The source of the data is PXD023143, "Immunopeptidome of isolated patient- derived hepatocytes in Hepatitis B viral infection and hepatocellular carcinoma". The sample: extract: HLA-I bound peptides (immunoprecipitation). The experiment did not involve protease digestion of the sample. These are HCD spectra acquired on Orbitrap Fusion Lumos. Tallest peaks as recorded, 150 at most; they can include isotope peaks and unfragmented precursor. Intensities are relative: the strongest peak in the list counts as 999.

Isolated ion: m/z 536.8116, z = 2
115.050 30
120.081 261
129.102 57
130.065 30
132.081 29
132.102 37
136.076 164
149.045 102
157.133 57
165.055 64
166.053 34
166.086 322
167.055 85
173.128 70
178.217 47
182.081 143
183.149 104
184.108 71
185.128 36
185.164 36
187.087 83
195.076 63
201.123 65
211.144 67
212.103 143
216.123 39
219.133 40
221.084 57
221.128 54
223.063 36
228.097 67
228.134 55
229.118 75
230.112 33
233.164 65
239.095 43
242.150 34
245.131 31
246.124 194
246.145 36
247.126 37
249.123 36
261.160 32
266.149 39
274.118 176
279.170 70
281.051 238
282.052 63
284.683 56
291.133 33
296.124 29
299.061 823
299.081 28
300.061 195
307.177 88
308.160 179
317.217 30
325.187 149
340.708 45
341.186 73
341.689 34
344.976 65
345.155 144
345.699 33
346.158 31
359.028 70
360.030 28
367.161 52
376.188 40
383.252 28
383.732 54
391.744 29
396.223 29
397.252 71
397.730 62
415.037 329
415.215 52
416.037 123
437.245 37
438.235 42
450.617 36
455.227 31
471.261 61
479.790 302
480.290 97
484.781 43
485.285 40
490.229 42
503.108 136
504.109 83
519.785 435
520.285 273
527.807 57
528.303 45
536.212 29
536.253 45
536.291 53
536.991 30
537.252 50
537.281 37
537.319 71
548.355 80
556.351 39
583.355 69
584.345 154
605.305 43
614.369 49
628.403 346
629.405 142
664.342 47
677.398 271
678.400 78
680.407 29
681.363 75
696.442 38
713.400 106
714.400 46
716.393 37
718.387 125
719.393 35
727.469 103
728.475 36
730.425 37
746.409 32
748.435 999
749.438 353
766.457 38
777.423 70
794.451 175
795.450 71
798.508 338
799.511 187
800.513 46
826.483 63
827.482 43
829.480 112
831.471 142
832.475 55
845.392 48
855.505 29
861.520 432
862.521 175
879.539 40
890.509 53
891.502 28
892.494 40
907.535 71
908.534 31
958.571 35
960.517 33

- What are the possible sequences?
  NPLAERIIF
Confidence: 0.99

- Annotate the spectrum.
  748.44 y6 | 861.52 y7 | 749.44 y6 13C | 166.09 y1 | 479.79 y8++ | 677.40 y5 | 120.08 imm(F) | 308.16 b3-NH3 | 862.52 y7 13C | 794.45 b7 | 325.19 b3 | 212.10 b2 | 480.29 y8++ 13C | 307.18 b3-H2O | 548.36 y4 | 678.40 y5 13C | 681.36 b6 | 341.19 b6++ | 184.11 a2 | 795.45 b7 13C | 907.54 b8 | 777.42 b7-NH3 | 279.17 y2 | 195.08 b2-NH3 | 397.73 b7++ | 527.81 p-H2O++ | 890.51 b8-NH3 | 664.34 b6-NH3 | 879.54 a8 | 766.46 a7 | 730.43 y6-H2O | 958.57 y8 | 341.69 b6++ 13C | 261.16 y2-H2O | 908.53 b8 13C | 396.22 b4 | 680.41 int. PLAERI

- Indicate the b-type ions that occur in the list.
  b2, b3, b4, b6, b7 and b8.